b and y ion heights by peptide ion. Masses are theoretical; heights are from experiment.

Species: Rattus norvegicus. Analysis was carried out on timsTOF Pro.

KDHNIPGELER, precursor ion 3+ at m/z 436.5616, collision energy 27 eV
350.685(0.97) = y6++
381.188(0.88) = b3
417.246(0.53) = y3
495.231(0.74) = b4
546.288(0.43) = y4
603.310(0.54) = y5
608.315(0.62) = b5
700.362(1.00) = y6

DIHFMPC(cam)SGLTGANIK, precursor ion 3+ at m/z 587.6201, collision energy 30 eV
366.177(0.52) = b3
371.173(0.63) = b6++
445.277(0.39) = y4
502.298(0.47) = y5
510.761(0.91) = y10++
513.246(0.51) = b4
559.287(0.92) = y11++
579.757(0.53) = b10++
603.346(1.00) = y6
644.286(0.87) = b5
716.430(0.49) = y7
741.339(0.46) = b6
773.452(0.48) = y8
860.484(0.51) = y9
901.370(0.27) = b7
988.402(0.42) = b8
1020.514(0.19) = y10
1045.423(0.52) = b9

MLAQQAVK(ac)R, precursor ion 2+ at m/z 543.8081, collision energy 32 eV
245.132(0.26) = b2
316.169(0.17) = b3
345.224(0.09) = y2
444.228(0.12) = b4
444.293(0.13) = y3
515.330(0.26) = y4
572.286(0.15) = b5
643.323(0.14) = b6
643.389(0.58) = y5
742.392(0.13) = b7
771.447(0.32) = y6
842.484(1.00) = y7
955.568(0.12) = y8

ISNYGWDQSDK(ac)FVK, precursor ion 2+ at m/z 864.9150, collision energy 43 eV
315.166(1.00) = b3
393.250(0.36) = y3
478.230(0.80) = b4
535.251(0.40) = b5
563.355(0.32) = y4
678.382(0.59) = y5
721.330(0.19) = b6
765.414(0.42) = y6
836.357(0.25) = b7
893.473(0.86) = y7
964.416(0.51) = b8
1008.500(0.66) = y8
1194.579(0.29) = y9
1251.600(0.65) = y10
1414.664(0.55) = y11
1528.707(0.23) = y12
1582.717(0.14) = b13

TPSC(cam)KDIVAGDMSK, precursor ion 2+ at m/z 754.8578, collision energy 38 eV
199.108(0.83) = b2
234.145(0.57) = y2
365.185(0.56) = y3
446.170(1.00) = b4
537.234(0.57) = y5
574.265(0.37) = b5
608.271(0.90) = y6
689.292(0.27) = b6
707.339(0.44) = y7
802.376(0.38) = b7
820.423(0.57) = y8
901.445(0.40) = b8
935.450(0.90) = y9
1144.530(0.43) = b11
1407.661(0.09) = y13

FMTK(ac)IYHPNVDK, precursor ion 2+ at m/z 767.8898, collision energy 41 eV
262.140(0.26) = y2
279.116(0.21) = b2
361.208(0.35) = y3
380.164(0.03) = b3
475.251(0.44) = y4
550.269(0.49) = b4
572.304(1.00) = y5
663.353(0.15) = b5
709.363(0.36) = y6
826.417(0.13) = b6
872.426(0.75) = y7
963.476(0.30) = b7
985.510(0.53) = y8
1060.528(0.15) = b8
1155.616(0.14) = y9
1174.571(0.03) = b9
1256.663(0.11) = y10
1273.640(0.07) = b10
1387.704(0.20) = y11
1388.667(0.06) = b11

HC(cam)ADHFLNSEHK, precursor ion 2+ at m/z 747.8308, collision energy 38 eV
484.161(1.00) = b4
500.246(0.64) = y4
614.289(0.31) = y5
621.220(0.99) = b5
727.373(0.44) = y6
874.442(0.40) = y7
881.372(0.34) = b7
995.415(0.32) = b8
1197.565(0.29) = y10
1211.490(0.07) = b10
1357.595(0.09) = y11